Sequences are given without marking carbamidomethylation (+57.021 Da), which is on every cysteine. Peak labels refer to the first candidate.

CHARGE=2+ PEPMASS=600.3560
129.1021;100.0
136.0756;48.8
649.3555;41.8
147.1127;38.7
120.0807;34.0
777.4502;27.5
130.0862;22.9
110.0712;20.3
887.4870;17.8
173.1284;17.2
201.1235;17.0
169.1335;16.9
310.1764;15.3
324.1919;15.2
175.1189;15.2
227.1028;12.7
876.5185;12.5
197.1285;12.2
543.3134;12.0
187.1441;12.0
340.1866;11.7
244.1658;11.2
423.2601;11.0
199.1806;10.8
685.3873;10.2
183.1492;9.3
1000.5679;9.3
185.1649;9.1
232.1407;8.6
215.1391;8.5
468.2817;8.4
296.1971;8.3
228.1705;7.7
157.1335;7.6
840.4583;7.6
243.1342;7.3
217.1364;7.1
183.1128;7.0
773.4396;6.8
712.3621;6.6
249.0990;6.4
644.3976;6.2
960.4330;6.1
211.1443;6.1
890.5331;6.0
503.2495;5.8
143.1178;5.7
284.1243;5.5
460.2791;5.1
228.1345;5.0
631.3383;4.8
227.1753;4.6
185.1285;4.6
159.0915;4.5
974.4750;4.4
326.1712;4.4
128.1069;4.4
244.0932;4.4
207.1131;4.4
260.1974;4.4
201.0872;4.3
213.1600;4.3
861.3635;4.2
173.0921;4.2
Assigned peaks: y1 (147.1127), y2 (310.1764), y5 (649.3555), y7 (876.5185), b3 (324.1919), b4 (423.2601), b7 (777.4502), b8 (890.5331), y1-H2O (129.1021), y1-NH3 (130.0862), y5-H2O (631.3383), b2-H2O (207.1131), a2 (197.1285), a3 (296.1971), int. PEI (340.1866), int. KPEI (468.2817), int. PEIY (503.2495), imm(Y) (136.0756)
Top candidate: [Gln->pyro-Glu]-QLVVKPEIYK (almost certain, 99%)
Chemical formula: C58H94N12O15
Precursor error: +1.1 ppm
Bonds covered: 6 of 9

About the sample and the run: Enzymatic digestion was performed using trypsin. Acquired on Orbitrap Exploris 480 with HCD.